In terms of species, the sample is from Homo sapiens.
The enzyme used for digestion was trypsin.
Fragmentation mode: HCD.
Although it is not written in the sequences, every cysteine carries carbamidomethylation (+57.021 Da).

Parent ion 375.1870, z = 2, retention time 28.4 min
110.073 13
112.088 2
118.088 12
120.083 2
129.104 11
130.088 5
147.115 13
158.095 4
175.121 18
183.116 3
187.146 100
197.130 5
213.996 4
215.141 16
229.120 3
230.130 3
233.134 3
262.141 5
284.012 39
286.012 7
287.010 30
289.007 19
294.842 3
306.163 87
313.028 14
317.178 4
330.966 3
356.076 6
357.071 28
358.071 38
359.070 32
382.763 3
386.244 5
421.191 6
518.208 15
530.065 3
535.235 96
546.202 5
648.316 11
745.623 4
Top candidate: TLNDMR
Est. probability: 99%
Mods: none | Elemental formula: C29H52N10O11S | Calculated mass: 748.3538 Da | Mass error: +7.6 ppm | Explained intensity: 53% | Bonds covered: 5 of 5 | Observed mass: 748.359 Da
Peak annotations: 187.146 -> a2; 535.235 -> y4; 306.163 -> y2; 175.121 -> y1; 215.141 -> b2; 518.208 -> y4-NH3; 648.316 -> y5; 421.191 -> y3; 197.130 -> b2-H2O; 158.095 -> y1-NH3; 112.088 -> imm R-NH3